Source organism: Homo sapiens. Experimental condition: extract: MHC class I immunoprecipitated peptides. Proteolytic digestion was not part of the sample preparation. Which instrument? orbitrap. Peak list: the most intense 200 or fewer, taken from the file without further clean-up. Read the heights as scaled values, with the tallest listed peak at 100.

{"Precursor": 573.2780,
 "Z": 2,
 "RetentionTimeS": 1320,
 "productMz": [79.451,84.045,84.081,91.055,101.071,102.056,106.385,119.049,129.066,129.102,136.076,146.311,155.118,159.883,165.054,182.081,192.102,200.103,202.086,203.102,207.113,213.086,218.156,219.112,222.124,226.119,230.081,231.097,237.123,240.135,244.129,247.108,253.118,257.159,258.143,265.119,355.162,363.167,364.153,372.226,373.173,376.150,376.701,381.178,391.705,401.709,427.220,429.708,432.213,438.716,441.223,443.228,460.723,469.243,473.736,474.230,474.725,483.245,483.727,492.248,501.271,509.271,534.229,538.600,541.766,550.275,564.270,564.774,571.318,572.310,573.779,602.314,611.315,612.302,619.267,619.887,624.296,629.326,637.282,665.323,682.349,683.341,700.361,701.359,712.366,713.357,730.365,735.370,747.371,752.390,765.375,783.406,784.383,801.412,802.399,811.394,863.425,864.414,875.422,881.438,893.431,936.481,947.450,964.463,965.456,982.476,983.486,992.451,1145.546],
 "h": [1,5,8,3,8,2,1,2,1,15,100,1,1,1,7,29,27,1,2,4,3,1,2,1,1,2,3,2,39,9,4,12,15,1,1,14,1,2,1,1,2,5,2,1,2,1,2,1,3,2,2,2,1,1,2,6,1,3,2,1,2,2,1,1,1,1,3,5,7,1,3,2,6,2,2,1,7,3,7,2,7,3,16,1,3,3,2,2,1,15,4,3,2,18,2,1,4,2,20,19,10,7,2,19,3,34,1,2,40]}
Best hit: YTEKDKQAY
Confidence: 0.99
Other candidates: none close
Modified residues: none; Molecular formula: C51H76N12O18; Calculated mass: 1144.5401 Da; Explained intensity: 72%; Backbone bonds with an ion: 8 of 8; Protein: Uridine phosphorylase 1 (UPP1, Q16831); Protein positions: 227-235; Organism: Homo sapiens; Neutral mass: 1144.541 Da
Assignments:
136.076 → Imm-Y
1145.546 → parent
237.123 → a2
982.476 → y8
182.081 → y1
875.422 → b7-H2O
881.438 → y7
964.463 → b8
752.390 → y6
253.118 → y2
265.119 → b2
247.108 → b2-H2O
893.431 → b7
240.135 → internal-EK-H2O
101.071 → Imm-Q
84.081 → Imm-K-NH3
624.296 → y5
637.282 → b5
936.481 → a8
474.230 → b8-NH3++
564.774 → parent-NH3++
376.150 → b3-H2O
84.045 → Imm-E-H2O
765.375 → b6
863.425 → y7-H2O
244.129 → internal-KD
203.102 → internal-TE-CO
564.270 → parent-H2O++
432.213 → y7-H2O++
441.223 → y7++
864.414 → y7-NH3
509.271 → y4
231.097 → internal-TE
735.370 → y6-NH3
619.267 → b5-H2O
473.736 → b8-H2O++
363.167 → y3-H2O
947.450 → b8-NH3
376.701 → y6++
373.173 → internal-EKD
102.056 → Imm-E
438.716 → b7-NH3++
372.226 → internal-KDK
747.371 → b6-H2O
258.143 → internal-EK
355.162 → internal-EKD-H2O
200.103 → internal-QA
381.178 → y3
213.086 → internal-TE-H2O
257.159 → internal-KQ
364.153 → y3-NH3
492.248 → y4-NH3
983.486 → y8 M+1